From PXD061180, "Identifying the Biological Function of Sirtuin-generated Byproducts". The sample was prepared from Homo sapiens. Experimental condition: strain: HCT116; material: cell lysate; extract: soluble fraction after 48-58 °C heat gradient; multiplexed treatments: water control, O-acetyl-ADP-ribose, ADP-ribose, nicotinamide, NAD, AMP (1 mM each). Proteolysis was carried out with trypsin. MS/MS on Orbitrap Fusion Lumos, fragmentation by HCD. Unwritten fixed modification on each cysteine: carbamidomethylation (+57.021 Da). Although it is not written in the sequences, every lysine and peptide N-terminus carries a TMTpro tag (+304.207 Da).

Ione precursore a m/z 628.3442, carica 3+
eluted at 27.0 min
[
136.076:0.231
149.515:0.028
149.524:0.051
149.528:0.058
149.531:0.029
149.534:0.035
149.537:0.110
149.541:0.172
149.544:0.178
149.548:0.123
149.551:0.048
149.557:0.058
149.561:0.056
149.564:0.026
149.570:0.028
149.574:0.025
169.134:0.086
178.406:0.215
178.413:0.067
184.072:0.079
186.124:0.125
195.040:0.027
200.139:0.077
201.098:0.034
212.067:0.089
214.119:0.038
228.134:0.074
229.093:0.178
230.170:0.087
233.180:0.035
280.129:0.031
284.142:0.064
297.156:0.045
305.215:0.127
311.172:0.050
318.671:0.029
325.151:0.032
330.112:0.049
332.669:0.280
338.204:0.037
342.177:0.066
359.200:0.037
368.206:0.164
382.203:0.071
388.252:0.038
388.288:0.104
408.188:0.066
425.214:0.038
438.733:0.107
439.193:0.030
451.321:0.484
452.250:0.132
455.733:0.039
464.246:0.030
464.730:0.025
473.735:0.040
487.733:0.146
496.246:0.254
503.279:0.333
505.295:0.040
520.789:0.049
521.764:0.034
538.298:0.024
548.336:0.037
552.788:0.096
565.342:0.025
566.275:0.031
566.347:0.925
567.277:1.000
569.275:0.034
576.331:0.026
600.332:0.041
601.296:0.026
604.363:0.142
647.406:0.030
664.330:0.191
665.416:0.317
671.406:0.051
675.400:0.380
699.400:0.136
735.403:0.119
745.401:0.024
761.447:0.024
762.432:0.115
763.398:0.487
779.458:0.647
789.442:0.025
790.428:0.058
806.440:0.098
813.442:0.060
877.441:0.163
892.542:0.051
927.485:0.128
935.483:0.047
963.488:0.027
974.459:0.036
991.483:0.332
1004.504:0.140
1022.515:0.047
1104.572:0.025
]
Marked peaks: 451.321 = y1 +K, 566.347 = y2 +D, 665.416 = y3 +V, 779.458 = y4 +N, 892.542 = y5 +I, 452.250 = b1 +M[+15.9949], 567.277 = b2 +D, 664.330 = b3 +P, 763.398 = b4 +V, 877.441 = b5 +N, 991.483 = b6 +N, 1104.572 = b7 +I, 548.336 = y2-18, 647.406 = y3-18, 761.447 = y4-18, 762.432 = y4-17, 503.279 = b2-64, 600.332 = b3-64, 699.400 = b4-64, 813.442 = b5-64, 927.485 = b6-64, 974.459 = b6-17, 735.403 = a4, 963.488 = a6, 186.124 = VN-28 internal, 200.139 = NI-28 internal, 201.098 = NN-28 internal, 214.119 = VN internal, 228.134 = NI internal, 229.093 = NN internal, 311.172 = PVN internal, 342.177 = NNI internal, 425.214 = PVNN internal, 538.298 = PVNNI internal, 305.215 = intact tag
ID: M[+15.9949]DPVNNINVDK (prob. 0.99)
Chemical formula: C68[13C]14H137N17[15N]4O26S | Precursor mass error: -0.4 ppm | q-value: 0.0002 | Protein match: Lipopolysaccharide-responsive and beige-like anchor protein (LRBA, P50851) | Taxon: Homo sapiens | Observed mass: 1882.011 Da